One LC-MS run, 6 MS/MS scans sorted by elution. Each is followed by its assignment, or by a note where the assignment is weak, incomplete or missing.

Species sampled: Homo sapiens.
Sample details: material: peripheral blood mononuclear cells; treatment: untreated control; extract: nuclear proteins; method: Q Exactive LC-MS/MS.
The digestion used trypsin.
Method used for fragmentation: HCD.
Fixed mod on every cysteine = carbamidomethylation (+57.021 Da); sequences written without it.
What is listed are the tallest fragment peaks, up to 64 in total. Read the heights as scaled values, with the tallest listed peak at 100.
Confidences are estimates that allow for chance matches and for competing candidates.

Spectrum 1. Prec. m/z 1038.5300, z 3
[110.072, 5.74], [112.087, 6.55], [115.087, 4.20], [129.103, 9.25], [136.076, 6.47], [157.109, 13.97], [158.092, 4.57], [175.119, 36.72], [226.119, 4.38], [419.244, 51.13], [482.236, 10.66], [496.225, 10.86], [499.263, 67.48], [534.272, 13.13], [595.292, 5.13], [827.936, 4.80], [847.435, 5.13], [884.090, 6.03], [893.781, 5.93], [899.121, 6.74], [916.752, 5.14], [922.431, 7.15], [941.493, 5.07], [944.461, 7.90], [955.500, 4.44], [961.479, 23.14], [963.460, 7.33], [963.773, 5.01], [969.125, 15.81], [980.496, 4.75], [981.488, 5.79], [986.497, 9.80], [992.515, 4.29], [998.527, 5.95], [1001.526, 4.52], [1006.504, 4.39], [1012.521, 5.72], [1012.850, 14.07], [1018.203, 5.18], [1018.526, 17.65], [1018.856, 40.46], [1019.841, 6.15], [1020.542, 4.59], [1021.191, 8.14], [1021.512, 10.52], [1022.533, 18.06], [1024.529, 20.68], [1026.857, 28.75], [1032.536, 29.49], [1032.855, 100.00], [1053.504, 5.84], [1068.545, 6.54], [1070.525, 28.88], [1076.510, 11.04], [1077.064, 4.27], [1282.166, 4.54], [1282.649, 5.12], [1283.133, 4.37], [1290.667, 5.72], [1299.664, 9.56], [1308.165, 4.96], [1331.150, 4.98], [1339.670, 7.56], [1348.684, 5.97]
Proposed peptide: RQVDQLTNDKARVEVERDNLAEDIMR (90%)
Residues the ladder does not order: Q2-D4, Q5-N8, K10-E16, L20-E22, I24-M25
Fragment annotation: 112.09 is imm R-NH3; 157.11 is y1-H2O; 158.09 is y1-NH3; 175.12 is y1; 419.24 is y3; 482.24 is b4-NH3; 499.26 is b4; 534.27 is y4; 847.44 is y7; 941.49 is b16^2; 944.46 is y8-NH3; 955.50 is b8; 961.48 is y8; 986.50 is y25^3; 1022.53 is y17^2; 1032.54 is precursor-H2O^3; 1032.86 is precursor-NH3^3; 1053.50 is b9-NH3; 1068.55 is b18-NH3^2; 1070.53 is b9; 1076.51 is y9; 1077.06 is b18^2; 1290.67 is b22^2; 1299.66 is y22-NH3^2; 1308.17 is y22^2; 1339.67 is b23-NH3^2

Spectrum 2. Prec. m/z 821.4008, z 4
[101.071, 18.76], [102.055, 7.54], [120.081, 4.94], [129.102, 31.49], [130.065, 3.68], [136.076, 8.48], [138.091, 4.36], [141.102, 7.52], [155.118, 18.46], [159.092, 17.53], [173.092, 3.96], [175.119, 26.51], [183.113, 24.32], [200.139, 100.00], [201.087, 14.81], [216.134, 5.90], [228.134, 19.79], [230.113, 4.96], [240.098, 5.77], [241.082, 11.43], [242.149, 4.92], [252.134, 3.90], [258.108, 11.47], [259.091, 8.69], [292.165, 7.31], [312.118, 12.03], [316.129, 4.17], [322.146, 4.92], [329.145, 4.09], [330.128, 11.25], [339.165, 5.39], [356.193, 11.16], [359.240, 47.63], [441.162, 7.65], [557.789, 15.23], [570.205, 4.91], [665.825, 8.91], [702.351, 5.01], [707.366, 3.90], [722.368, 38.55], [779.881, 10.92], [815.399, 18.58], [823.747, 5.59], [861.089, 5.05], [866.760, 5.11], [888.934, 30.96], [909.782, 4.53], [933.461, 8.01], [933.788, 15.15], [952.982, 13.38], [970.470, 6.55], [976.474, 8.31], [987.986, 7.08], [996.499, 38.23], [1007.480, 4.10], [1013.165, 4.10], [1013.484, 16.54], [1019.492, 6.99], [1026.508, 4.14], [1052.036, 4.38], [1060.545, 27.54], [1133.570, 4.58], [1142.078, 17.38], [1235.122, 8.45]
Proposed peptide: NLQEAEEWYKSKFADLSEAANRNNDALR (99%)
Residues the ladder does not order: N1-L2, S17-E18, A19-R22, N23-D25, A26-L27
Fragment annotation: 101.07 is imm Q; 102.06 is imm E; 120.08 is imm F; 136.08 is imm Y; 159.09 is imm W; 173.09 is int(EA-CO); 175.12 is y1; 200.14 is a2; 201.09 is int(EA); 216.13 is int(KS); 228.13 is b2; 230.11 is int(QE-CO); 240.10 is int(QE-H2O); 241.08 is int(EE-H2O); 242.15 is int(LQ); 258.11 is int(QE); 259.09 is int(EE); 292.17 is int(YK); 312.12 is int(EAE-H2O); 316.13 is int(EW); 329.15 is int(QEA); 330.13 is int(EAE); 339.17 is b3-NH3; 356.19 is b3; 359.24 is y3; 557.79 is y10^2; 665.83 is y12^2; 702.35 is y6; 707.37 is y19^3; 722.37 is y13^2; 779.88 is y14^2; 815.40 is y15^2; 823.75 is y21^3; 861.09 is b22^3; 866.76 is y22^3; 888.93 is y16^2; 909.78 is y23^3; 933.46 is y24^3; 933.79 is y24^3 iso1; 952.98 is y17^2; 976.47 is y25^3; 987.99 is y18-NH3^2; 996.50 is y18^2; 1026.51 is y9-NH3; 1052.04 is y19-NH3^2; 1060.55 is y19^2; 1133.57 is y20-NH3^2; 1142.08 is y20^2; 1235.12 is y21^2

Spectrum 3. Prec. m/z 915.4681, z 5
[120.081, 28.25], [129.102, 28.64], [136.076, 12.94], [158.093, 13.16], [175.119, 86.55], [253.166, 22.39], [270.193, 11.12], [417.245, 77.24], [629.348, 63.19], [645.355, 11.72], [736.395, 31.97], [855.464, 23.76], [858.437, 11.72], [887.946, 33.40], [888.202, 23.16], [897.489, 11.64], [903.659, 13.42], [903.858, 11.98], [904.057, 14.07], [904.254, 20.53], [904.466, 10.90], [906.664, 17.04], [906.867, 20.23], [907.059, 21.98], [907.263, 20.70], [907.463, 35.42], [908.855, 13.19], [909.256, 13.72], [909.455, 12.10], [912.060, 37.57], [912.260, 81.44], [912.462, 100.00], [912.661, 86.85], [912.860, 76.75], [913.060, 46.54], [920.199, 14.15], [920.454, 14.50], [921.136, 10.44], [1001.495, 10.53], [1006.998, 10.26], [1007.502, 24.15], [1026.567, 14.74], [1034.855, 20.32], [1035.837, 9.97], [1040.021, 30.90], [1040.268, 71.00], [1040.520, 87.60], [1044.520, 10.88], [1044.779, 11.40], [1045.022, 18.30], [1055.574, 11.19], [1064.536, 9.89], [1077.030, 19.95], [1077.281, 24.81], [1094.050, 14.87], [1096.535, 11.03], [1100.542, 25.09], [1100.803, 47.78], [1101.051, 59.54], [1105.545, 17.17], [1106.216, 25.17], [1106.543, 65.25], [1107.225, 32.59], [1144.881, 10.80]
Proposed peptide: LREKLQEEMLQREEAENTLQSFRQDVDNASLARLDLER (60%) or another sequence or form (40%)
Fragment annotation: 120.08 is imm F; 158.09 is y1-NH3; 175.12 is y1; 253.17 is b2-NH3; 270.19 is b2; 417.25 is y3; 629.35 is y11^2; 645.36 is y5; 736.40 is y13^2; 855.46 is y7-NH3; 912.06 is precursor-NH3^5; 912.26 is precursor-NH3^5 iso1; 912.46 is precursor-NH3^5 iso2; 912.66 is precursor-NH3^5 iso3; 921.14 is y24^3; 1007.00 is b16^2; 1007.50 is b16^2 iso1; 1026.57 is b8; 1034.86 is b25^3; 1044.52 is y18-NH3^2; 1045.02 is y18-NH3^2 iso1; 1055.57 is y9-NH3; 1105.55 is b18-H2O^2; 1106.22 is b27^3; 1106.54 is b27^3 iso1

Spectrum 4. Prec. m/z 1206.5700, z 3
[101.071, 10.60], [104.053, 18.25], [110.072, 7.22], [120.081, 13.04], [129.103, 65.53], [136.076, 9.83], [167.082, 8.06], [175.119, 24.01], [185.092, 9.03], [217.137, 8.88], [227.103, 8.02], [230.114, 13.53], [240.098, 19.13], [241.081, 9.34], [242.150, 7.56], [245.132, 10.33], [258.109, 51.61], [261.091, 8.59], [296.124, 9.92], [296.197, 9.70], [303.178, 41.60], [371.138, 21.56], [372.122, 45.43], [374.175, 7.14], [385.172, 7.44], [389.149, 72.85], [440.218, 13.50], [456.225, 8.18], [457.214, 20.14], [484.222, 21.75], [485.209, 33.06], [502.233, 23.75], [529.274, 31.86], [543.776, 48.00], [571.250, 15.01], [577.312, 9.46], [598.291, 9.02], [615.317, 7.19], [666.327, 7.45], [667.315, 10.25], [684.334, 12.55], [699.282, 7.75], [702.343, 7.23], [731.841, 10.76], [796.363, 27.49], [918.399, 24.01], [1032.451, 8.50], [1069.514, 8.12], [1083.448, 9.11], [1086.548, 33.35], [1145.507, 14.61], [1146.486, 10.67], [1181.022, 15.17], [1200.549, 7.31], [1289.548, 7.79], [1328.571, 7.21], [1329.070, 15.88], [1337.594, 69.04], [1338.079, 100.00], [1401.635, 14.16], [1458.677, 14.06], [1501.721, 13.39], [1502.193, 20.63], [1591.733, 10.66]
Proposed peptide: QEMLLSLKPSEAPELDEDEGFGDWSQRPEQR as its M+1 isotope (90%)
Residues the ladder does not order: Q1-E2, P9-E11, P13-E14, L15-D16, E17-D18, G20-D23, W24-R27, P28-E29
Fragment annotation: 101.07 is a1; 104.05 is imm M; 120.08 is imm F; 167.08 is int(PS-H2O); 175.12 is y1; 185.09 is int(PS); 217.14 is int(ML-CO); 227.10 is int(PE); 230.11 is a2; 240.10 is b2-H2O; 241.08 is b2-NH3; 245.13 is int(ML); 258.11 is b2; 261.09 is int(EM); 303.18 is y2; 371.14 is b3-H2O; 372.12 is b3-NH3; 374.18 is int(EML); 385.17 is int(PSEA); 389.15 is b3; 484.22 is b4-H2O; 485.21 is b4-NH3; 502.23 is b4; 529.27 is y4; 543.78 is y8^2; 598.29 is b5-NH3; 615.32 is b5; 684.33 is b6-H2O; 699.28 is int(PELDED); 702.34 is b6; 731.84 is y12^2; 796.36 is y13^2; 918.40 is y15^2; 1032.45 is y17^2; 1069.51 is y8-NH3; 1086.55 is y8; 1145.51 is y19^2; 1181.02 is y20^2; 1200.55 is precursor-NH3^3; 1328.57 is y23-H2O^2; 1329.07 is y23-NH3^2; 1337.59 is y23^2; 1401.64 is y24^2; 1591.73 is y13

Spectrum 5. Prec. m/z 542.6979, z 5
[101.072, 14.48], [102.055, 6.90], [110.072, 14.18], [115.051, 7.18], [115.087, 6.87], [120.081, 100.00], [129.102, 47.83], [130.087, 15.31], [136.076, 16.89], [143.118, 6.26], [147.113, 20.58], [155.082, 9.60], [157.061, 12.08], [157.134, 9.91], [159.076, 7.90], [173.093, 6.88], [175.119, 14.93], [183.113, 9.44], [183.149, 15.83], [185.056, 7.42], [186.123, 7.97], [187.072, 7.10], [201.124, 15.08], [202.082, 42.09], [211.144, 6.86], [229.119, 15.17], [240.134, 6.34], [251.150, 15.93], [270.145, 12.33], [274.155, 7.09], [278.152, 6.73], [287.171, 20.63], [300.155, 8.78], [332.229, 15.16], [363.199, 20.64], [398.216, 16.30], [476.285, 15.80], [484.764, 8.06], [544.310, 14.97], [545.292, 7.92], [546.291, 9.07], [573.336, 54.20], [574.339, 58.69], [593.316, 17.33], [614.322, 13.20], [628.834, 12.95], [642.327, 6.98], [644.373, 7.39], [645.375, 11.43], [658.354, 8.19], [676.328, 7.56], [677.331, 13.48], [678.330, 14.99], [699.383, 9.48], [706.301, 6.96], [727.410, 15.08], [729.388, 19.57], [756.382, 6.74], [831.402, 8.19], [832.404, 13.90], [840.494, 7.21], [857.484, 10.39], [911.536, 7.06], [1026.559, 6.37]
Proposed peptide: SNIDALLSRLEQIAAEQKANPDGKK (90%)
Residues the ladder does not order: S1-N2, I3-L6, L7-I13, A15-Q17, P21-D22, G23-K24
Fragment annotation: 101.07 is imm Q; 102.06 is imm E; 129.10 is y1-H2O; 130.09 is y1-NH3; 147.11 is y1; 185.06 is b2-NH3; 202.08 is b2; 287.17 is a3; 300.16 is int(IDA); 332.23 is y3; 484.76 is y9-NH3^2; 544.31 is y5; 593.32 is y11^2; 628.83 is y12^2; 658.35 is y6; 699.38 is y19^3; 729.39 is y7; 857.48 is y8; 1026.56 is b19^2

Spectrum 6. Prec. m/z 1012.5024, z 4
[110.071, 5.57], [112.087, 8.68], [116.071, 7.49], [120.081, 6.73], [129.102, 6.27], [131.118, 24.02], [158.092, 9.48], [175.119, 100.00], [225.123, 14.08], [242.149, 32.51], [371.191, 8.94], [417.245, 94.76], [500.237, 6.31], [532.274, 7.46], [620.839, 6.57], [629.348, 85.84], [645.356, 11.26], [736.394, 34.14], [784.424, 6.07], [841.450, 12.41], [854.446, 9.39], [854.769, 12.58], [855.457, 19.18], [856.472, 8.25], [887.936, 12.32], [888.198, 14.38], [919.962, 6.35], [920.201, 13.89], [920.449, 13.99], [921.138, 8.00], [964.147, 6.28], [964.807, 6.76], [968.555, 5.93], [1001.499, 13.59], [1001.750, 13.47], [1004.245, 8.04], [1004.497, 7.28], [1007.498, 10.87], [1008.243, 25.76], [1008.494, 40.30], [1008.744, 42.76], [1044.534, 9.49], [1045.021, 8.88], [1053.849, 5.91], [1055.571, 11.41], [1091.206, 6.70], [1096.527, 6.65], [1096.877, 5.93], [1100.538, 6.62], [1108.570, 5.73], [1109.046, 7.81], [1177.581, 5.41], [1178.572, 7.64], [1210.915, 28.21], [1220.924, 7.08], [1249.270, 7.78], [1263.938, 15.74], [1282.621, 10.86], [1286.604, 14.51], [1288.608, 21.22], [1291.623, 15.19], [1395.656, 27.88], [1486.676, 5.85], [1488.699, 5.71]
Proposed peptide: LQEEMLQREEAENTLQSFRQDVDNASLARLDLER (90%)
Residues the ladder does not order: L1-Q2, M5-E9, A11-E12, N13-D21, V22-D23, N24-R29, L32-E33
Fragment annotation: 112.09 is imm R-NH3; 120.08 is imm F; 158.09 is y1-NH3; 175.12 is y1; 225.12 is b2-NH3; 242.15 is b2; 371.19 is b3; 417.25 is y3; 500.24 is b4; 532.27 is y4; 620.84 is y11-NH3^2; 629.35 is y11^2; 645.36 is y5; 736.39 is y13^2; 784.42 is y6-NH3; 854.45 is y22^3; 855.46 is y7-NH3; 921.14 is y24^3; 964.15 is y25^3; 968.56 is y8-NH3; 1008.24 is precursor-NH3^4; 1008.49 is precursor-NH3^4 iso1; 1008.74 is precursor-NH3^4 iso2; 1044.53 is y18-NH3^2; 1055.57 is y9-NH3; 1108.57 is y19-NH3^2; 1210.92 is b31^3; 1286.60 is b10; 1288.61 is b21^2; 1291.62 is b33^3; 1395.66 is b23^2; 1486.68 is b12